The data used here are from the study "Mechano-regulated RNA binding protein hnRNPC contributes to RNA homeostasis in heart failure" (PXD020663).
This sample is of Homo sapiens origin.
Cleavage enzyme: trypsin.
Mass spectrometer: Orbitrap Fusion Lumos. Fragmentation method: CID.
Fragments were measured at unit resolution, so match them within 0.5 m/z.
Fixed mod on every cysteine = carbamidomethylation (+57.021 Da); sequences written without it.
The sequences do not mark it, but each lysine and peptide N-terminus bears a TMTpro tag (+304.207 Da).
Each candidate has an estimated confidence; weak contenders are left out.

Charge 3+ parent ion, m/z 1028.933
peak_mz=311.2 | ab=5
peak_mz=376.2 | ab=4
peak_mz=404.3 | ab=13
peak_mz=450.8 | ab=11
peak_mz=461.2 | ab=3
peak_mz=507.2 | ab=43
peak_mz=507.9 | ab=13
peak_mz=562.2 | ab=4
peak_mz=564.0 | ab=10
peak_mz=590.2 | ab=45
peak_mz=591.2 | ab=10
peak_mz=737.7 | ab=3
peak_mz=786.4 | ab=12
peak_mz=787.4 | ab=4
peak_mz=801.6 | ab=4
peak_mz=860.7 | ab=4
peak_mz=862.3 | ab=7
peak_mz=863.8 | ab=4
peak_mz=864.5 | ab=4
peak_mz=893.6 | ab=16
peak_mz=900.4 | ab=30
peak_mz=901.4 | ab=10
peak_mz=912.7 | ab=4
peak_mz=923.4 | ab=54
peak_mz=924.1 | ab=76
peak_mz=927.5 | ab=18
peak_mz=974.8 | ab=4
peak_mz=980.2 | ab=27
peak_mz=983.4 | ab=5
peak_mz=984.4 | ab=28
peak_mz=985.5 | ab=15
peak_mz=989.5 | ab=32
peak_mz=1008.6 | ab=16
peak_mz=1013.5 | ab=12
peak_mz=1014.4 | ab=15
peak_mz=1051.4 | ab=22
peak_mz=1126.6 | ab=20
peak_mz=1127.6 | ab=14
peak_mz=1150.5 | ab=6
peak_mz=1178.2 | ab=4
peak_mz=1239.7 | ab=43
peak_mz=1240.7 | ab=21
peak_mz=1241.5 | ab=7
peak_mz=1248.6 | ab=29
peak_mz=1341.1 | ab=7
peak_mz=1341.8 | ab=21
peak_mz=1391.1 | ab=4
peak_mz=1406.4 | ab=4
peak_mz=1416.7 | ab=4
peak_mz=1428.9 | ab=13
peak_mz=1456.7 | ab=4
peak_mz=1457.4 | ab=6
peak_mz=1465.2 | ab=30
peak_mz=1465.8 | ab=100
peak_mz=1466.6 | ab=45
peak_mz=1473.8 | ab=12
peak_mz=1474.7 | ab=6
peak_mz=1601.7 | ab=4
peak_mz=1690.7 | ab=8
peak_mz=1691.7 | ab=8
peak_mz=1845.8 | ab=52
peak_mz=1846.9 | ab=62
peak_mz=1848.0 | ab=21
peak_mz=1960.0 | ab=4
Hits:
- VGEPVNLLIPFQGKPRPQVTWT (prob. 0.99)
Mods: only the fixed ones; Chemical formula: C132[13C]14H232N32[15N]4O36; Bond coverage: 15 of 21; Organism: Homo sapiens; Observed mass: 3083.777 Da; Specificity: one end was not made by the enzyme
Peak annotations:
m/z 376.2: a1
m/z 404.3: b1
m/z 450.8: b6(2+)
m/z 461.2: b2
m/z 507.2: b7(2+)
m/z 562.2: a3
m/z 564.0: b8(2+)
m/z 590.2: b3
m/z 591.2: b3 13C
m/z 786.4: b5
m/z 787.4: b5 13C
m/z 801.6: y11(2+)
m/z 893.6: b19(3+)
m/z 900.4: b6
m/z 901.4: b6 13C
m/z 923.4: y13(2+)
m/z 927.5: b20(3+)
m/z 980.2: y14(2+)
m/z 984.4: y8
m/z 985.5: y8 13C
m/z 989.5: b21(3+)
m/z 1013.5: b7
m/z 1051.4: b14(2+)
m/z 1126.6: b8
m/z 1127.6: b8 13C
m/z 1150.5: y17(2+)
m/z 1239.7: b9
m/z 1240.7: b9 13C
m/z 1248.6: y19(2+)
m/z 1341.1: y21(2+)
m/z 1416.7: y9
m/z 1456.7: y10-NH3
m/z 1465.8: b11-H2O
m/z 1466.6: b11-H2O 13C
m/z 1473.8: y10
m/z 1474.7: y10 13C
m/z 1601.7: y11
m/z 1845.8: y13
m/z 1846.9: y13 13C